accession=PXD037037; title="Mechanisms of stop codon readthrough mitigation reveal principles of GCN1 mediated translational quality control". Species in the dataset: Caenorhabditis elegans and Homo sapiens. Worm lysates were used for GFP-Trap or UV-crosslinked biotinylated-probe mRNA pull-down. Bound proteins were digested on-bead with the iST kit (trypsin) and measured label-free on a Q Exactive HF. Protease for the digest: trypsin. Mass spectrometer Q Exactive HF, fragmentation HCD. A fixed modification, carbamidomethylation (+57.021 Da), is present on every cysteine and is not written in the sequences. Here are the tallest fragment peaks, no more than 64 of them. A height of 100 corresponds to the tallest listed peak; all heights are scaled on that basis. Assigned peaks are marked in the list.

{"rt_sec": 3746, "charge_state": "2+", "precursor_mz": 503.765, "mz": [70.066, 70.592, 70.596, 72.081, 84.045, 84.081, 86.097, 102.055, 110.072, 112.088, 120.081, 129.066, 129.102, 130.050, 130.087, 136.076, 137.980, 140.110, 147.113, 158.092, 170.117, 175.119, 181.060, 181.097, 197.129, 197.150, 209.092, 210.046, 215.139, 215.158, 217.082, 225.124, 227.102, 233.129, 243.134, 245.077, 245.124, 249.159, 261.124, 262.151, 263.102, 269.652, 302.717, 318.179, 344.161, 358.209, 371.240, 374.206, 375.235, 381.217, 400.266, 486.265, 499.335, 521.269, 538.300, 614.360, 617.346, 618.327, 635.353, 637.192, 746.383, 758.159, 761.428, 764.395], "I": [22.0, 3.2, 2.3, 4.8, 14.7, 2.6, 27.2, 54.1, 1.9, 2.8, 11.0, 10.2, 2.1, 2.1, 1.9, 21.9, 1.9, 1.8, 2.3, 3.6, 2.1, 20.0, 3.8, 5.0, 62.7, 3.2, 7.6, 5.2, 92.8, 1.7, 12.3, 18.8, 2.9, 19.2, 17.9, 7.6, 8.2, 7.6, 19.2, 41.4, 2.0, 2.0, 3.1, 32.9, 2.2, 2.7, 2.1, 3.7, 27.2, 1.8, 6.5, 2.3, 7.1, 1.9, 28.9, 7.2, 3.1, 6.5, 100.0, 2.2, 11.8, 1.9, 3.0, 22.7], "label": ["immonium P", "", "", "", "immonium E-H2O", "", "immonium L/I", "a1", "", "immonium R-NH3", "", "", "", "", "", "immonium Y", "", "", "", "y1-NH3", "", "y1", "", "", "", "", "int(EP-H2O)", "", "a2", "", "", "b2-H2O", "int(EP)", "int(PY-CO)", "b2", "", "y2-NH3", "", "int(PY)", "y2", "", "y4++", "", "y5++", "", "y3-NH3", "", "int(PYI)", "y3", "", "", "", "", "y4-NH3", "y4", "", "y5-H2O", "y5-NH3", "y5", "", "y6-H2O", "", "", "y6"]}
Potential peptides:
#1 EIEPYISR (99%)
Modified residues: none
Theoretical neutral mass: 1005.5131 Da
Bonds covered: 6 of 7
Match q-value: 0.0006
Precursor neutral mass: 1005.515 Da
Stretches of unproven order: E1-I2